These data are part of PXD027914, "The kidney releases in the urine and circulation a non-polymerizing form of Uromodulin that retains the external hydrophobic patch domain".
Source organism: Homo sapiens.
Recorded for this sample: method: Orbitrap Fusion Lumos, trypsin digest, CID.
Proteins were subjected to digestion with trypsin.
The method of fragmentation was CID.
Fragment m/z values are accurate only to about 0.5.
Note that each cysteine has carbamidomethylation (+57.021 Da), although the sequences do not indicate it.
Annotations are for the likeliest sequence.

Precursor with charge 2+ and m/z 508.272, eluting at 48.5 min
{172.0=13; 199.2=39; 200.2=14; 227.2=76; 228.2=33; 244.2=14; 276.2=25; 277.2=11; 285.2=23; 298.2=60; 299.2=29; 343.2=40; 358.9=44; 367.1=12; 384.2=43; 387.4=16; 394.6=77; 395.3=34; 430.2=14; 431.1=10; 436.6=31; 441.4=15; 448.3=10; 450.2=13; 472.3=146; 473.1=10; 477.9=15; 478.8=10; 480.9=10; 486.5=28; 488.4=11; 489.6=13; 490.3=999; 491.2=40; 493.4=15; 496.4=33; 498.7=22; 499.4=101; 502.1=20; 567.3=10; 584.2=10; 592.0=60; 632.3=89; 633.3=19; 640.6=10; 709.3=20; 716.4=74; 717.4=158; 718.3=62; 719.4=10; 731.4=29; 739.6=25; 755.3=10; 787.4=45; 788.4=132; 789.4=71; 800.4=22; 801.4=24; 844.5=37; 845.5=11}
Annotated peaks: 276.2 [y2 +TR] | 472.3 [y4 +PV] | 632.3 [y5 +C] | 731.4 [y6 +V] | 844.5 [y7 +L] | 285.2 [b2 +[Carbamyl]-QL] | 384.2 [b3 +V] | 499.4 [precursor-18^2+] | 633.3 [y5 isotope] | 845.5 [y7 isotope]
Possible peptides: {"[Carbamyl]-QLVCPVTR": "90%"}
PTMs: carbamylation on the N-terminus
Backbone bonds with an ion: 5 of 7
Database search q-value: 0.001
Protein: Carboxypeptidase N subunit 2 (CPN2, P22792)
Protein positions: 442-449
Measured neutral mass: 1014.529 Da